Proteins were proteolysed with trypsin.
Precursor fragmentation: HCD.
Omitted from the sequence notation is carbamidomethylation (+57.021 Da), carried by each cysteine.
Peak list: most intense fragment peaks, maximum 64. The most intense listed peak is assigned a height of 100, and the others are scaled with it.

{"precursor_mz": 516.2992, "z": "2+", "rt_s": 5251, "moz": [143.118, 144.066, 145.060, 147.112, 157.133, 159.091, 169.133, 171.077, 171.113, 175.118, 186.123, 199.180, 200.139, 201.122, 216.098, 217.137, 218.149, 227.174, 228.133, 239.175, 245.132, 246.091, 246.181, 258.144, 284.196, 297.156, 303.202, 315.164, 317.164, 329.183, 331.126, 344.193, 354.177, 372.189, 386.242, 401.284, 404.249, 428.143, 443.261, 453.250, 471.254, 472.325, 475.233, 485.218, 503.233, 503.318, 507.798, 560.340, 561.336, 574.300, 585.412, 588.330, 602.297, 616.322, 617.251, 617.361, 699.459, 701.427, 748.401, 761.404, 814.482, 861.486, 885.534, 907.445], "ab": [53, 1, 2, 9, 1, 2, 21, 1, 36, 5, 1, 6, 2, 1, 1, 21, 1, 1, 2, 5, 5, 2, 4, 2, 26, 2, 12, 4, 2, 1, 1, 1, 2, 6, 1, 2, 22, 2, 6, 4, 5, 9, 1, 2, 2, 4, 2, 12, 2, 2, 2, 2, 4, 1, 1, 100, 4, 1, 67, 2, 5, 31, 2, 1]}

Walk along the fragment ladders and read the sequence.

For precursor m/z 516.2992 and charge 2+: neutral mass 1030.584 Da.

y ladder as read from the C-terminus, with water plus a proton (19.018) as the base:
y1 147.112: +128.094 = K
y2 246.181: +99.069 = V
y3 303.202: +57.021 = G
y4 404.249: +101.047 = T
y5 503.318: +99.069 = V
y6 560.340: +57.022 = G
y7 617.361: +57.021 = G
y8 748.401: +131.040 = M
y9 861.486: +113.085 = L/I
Gap from the last y ion to MH+: 170.11 = a gap that fits A + V, or G + L/I (order open)

b series | from N-terminus | start H+ (1.007):
b2 171.113: +170.106 = a gap that fits A + V, or G + L/I (order open)
b3 284.196: +113.083 = L/I

The steps fix <gap 170.106>LMGGVTGVK, where a mass stands for residues that they leave open. Any L could be I.

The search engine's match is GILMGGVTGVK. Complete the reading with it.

170.106 = GI (calculated 170.106)
The whole peptide comes to 1030.585 Da, against 1030.584 measured.

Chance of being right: 99%
Assigned peaks:
ion	m/z
a2	143.12
y1	147.11
b2	171.11
internal IL-CO	199.18
internal VT	201.12
internal LM-CO	217.14
internal IL	227.17
internal LM	245.13
internal MGG	246.09
y2	246.18
internal GVT	258.14
b3	284.20
y3	303.20
internal GGVT	315.16
y4-H2O	386.24
y4	404.25
y5	503.32
y6	560.34
y7	617.36
y8	748.40
y9	861.49